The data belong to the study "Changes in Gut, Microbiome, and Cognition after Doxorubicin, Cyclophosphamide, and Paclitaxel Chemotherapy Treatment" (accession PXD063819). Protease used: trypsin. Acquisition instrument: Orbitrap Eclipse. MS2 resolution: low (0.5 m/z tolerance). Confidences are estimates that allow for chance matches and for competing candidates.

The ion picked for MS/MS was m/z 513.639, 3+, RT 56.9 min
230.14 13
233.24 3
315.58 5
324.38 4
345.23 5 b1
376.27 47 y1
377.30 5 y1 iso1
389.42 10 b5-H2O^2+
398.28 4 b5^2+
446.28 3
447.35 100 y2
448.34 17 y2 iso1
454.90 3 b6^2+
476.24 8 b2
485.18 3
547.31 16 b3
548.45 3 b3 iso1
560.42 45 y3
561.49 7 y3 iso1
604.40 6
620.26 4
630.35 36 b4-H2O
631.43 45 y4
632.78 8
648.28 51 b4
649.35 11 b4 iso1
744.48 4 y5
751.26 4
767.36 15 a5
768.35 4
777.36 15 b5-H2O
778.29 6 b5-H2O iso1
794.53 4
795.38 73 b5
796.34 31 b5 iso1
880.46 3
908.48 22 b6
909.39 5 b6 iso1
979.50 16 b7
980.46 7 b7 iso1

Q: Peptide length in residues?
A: Residue count: 10.

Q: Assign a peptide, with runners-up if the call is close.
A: [+229.1629]-DMATFLALAK[+229.1629], almost certain

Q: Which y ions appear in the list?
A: y1, y2, y3, y4 and y5.

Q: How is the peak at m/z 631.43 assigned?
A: Ion y4 is the peak at m/z 631.43: the last 4 residues (ALAK), charge 1+.